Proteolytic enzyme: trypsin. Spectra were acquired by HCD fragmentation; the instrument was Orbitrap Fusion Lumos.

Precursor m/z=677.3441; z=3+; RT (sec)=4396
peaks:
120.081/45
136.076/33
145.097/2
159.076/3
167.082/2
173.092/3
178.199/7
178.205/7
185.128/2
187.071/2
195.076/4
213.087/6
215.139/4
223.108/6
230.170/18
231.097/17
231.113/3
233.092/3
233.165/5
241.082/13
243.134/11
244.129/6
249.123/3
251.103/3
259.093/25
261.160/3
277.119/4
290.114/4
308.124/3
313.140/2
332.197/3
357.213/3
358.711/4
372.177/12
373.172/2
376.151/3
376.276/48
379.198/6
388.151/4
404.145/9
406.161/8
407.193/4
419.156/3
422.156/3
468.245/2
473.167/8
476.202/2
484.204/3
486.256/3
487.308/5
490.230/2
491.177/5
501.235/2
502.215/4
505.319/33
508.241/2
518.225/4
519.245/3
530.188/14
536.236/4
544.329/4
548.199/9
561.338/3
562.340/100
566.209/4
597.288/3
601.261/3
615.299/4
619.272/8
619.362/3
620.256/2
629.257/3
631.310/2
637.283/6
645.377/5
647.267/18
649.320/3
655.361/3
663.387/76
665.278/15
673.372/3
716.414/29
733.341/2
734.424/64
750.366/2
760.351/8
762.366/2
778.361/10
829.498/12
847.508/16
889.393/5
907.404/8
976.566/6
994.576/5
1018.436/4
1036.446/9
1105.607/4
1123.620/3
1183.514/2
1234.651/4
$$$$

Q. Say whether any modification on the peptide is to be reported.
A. Yes, the peptide is modified: a TMT 6/10/11-plex tag on K16.

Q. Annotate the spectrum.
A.
* 376.28 = y1
* 505.32 = y2
* 562.34 = y3
* 663.39 = y4
* 332.20 = y4 2+
* 734.42 = y5
* 847.51 = y6
* 994.58 = y7
* 1123.62 = y8
* 259.09 = b2
* 422.16 = b3
* 566.21 = b5
* 665.28 = b6
* 778.36 = b7
* 907.40 = b8
* 1036.45 = b9
* 1183.51 = b10
* 487.31 = y2-H2O
* 544.33 = y3-H2O
* 645.38 = y4-H2O
* 716.41 = y5-H2O
* 358.71 = y5-H2O 2+
* 829.50 = y6-H2O
* 976.57 = y7-H2O
* 1105.61 = y8-H2O
* 1234.65 = y9-H2O
* 241.08 = b2-H2O
* 404.15 = b3-H2O
* 491.18 = b4-H2O
* 548.20 = b5-H2O
* 647.27 = b6-H2O
* 760.35 = b7-H2O
* 889.39 = b8-H2O
* 1018.44 = b9-H2O
* 231.10 = a2
* 637.28 = a6
* 750.37 = a7
* 145.10 = internal-AT-CO
* 159.08 = internal-TG
* 173.09 = internal-AT
* 185.13 = internal-LA
* 187.07 = internal-GE
* 215.14 = internal-IE-CO
* 223.11 = internal-YS-CO
* 233.09 = internal-YS-H2O
* 233.17 = internal-FL-CO
* 243.13 = internal-IE
* 244.13 = internal-SGV
* 249.12 = internal-EF-CO
* 251.10 = internal-YS
* 261.16 = internal-FL
* 277.12 = internal-EF
* 290.11 = internal-YSG-H2O
* 308.12 = internal-YSG
* 357.21 = internal-SGVI
* 372.18 = internal-IEE
* 388.15 = internal-EEF-H2O
* 406.16 = internal-EEF
* 407.19 = internal-YSGV
* 519.25 = internal-IEEF
* 120.08 = F immonium
* 136.08 = Y immonium
* 230.17 = cleaved tag

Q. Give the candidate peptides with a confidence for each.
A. EEYSGVIEEFLATGEK(+229.16)
Conf.: high, 99%